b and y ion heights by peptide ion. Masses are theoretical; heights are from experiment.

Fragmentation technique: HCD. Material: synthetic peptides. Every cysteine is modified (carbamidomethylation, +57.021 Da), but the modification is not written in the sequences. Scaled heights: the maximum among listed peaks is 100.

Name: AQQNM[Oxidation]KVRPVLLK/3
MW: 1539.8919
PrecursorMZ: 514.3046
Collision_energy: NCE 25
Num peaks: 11
147.113 28 y1
200.103 30 b2
260.197 4 y2
328.162 4 b3
363.255 2 y6++
569.402 3 y5
584.816 6 b10++
607.376 26 y10++
641.358 26 b11++
671.405 100 y11++
697.900 49 b12++

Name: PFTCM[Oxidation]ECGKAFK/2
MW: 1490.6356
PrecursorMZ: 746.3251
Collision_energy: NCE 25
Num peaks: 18
147.113 15 y1
245.128 45 b2
294.181 34 y2
346.176 38 b3
365.218 40 y3
550.335 10 y5
573.741 12 y9++
599.738 59 b10++
624.265 100 y10++
673.272 58 b11++
697.799 58 y11++
710.365 28 y6
839.408 12 y7
986.443 14 y8
1127.432 25 b9
1146.474 42 y9
1198.469 35 b10
1247.522 65 y10

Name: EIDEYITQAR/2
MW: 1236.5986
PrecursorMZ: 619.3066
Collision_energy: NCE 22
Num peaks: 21
175.119 8 y1
243.134 26 b2
246.156 18 y2
294.677 1 y5++
358.161 6 b3
374.215 19 y3
376.208 3 y6++
440.730 2 y7++
475.262 100 y4
487.203 13 b4
498.243 5 y8++
554.785 2 y9++
588.346 73 y5
650.267 13 b5
751.410 50 y6
763.351 6 b6
864.399 2 b7
880.452 12 y7
992.457 1 b8
995.479 50 y8
1063.494 1 b9

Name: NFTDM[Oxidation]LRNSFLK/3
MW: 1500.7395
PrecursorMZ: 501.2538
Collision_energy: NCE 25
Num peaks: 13
147.113 4 y1
260.197 2 y2
262.119 8 b2
363.166 1 b3
382.724 2 y6++
407.265 1 y3
439.266 3 y7++
494.297 1 y4
512.784 6 y8++
570.298 36 y9++
608.340 1 y5
620.821 100 y10++
694.356 16 y11++

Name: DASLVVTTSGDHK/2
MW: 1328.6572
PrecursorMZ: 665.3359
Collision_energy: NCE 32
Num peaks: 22
147.113 4 y1
187.071 19 b2
274.103 46 b3
284.172 32 y2
373.177 3 y7++
387.187 34 b4
399.199 1 y3
422.712 3 y8++
456.220 8 y4
472.246 7 y9++
486.256 23 b5
528.788 3 y10++
543.252 13 y5
572.304 4 y11++
585.324 2 b6
644.300 20 y6
686.372 1 b7
745.348 64 y7
844.416 100 y8
943.484 58 y9
1056.568 8 y10
1143.600 6 y11

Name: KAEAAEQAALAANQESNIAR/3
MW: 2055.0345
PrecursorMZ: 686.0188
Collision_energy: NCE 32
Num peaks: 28
175.119 23 y1
200.139 13 b2
246.156 28 y2
329.182 3 b3
359.240 11 y3
364.682 14 b7++
400.201 44 b8++
435.719 31 b9++
466.233 6 y8++
473.283 20 y4
492.261 22 b10++
527.780 9 b11++
560.315 80 y5
600.299 15 b6
684.349 6 b14++
689.358 92 y6
728.357 25 b7
799.394 49 b8
817.416 50 y7
870.432 100 b9
931.459 82 y8
941.469 5 b19++
983.516 41 b10
1002.496 66 y9
1054.553 20 b11
1073.533 41 y10
1125.590 15 b12
1186.617 17 y11

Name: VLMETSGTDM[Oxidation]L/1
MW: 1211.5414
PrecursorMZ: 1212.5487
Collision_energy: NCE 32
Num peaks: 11
213.160 100 b2
279.137 77 y2
344.200 28 b3
394.164 36 y3
473.243 26 b4
495.212 20 y4
552.233 15 y5
574.291 16 b5
639.265 47 y6
740.313 21 y7
934.419 10 b9

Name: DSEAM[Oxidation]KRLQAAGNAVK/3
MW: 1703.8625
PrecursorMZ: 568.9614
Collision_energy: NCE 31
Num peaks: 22
147.113 100 y1
203.066 29 b2
246.181 20 y2
317.218 4 y3
332.109 20 b3
403.146 16 b4
417.692 5 b7++
514.304 21 y10++
550.181 5 b5
559.320 11 y6
573.782 4 b10++
578.352 32 y11++
609.301 5 b11++
630.357 16 y7
637.812 10 b12++
651.869 22 y12++
687.388 52 y13++
730.352 50 b14++
751.909 33 y14++
758.416 4 y8
779.886 12 b15++
871.500 2 y9

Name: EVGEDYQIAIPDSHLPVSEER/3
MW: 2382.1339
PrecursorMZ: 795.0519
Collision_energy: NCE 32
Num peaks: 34
175.119 7 y1
229.118 12 b2
286.140 5 b3
304.162 13 y2
358.682 1 y6++
415.182 3 b4
433.204 2 y3
483.754 3 y8++
520.236 12 y4
527.270 14 y9++
530.209 3 b5
584.783 4 y10++
619.305 3 y5
633.310 94 y11++
689.852 17 y12++
693.273 2 b6
716.357 100 y6
725.370 11 y13++
781.912 10 y14++
821.331 3 b7
829.441 20 y7
845.942 2 y15++
927.473 1 y16++
934.415 1 b8
966.500 5 y8
984.987 1 y17++
1005.452 1 b9
1053.532 14 y9
1078.019 3 y19++
1168.559 4 y10
1265.612 65 y11
1378.696 5 y12
1449.733 9 y13
1562.817 2 y14

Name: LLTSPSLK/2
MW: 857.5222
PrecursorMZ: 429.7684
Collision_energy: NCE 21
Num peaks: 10
147.113 3 y1
227.175 37 b2
260.197 1 y2
316.684 1 y6++
328.223 2 b3
373.226 2 y7++
444.282 5 y4
531.314 8 y5
632.361 100 y6
745.445 11 y7

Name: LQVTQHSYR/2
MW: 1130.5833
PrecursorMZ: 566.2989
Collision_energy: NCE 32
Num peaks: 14
175.119 26 y1
242.150 73 b2
338.182 5 y2
341.218 9 b3
396.193 8 y6++
425.214 18 y3
445.728 17 y7++
509.757 10 y8++
562.273 30 y4
690.332 20 y5
707.383 2 b6
791.379 76 y6
890.448 100 y7
1018.506 6 y8

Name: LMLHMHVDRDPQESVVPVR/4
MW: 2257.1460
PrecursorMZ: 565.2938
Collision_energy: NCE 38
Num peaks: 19
175.119 100 y1
186.124 25 y3++
245.132 11 b2
274.187 7 y2
371.240 94 y3
382.191 43 b6++
470.309 36 y4
569.377 20 y5
624.802 9 b10++
634.320 24 y16+++
641.349 9 y11++
656.409 30 y6
698.863 11 y12++
737.358 9 b12++
748.397 45 y13++
785.452 11 y7
816.926 53 y14++
882.446 50 y15++
1010.563 26 y9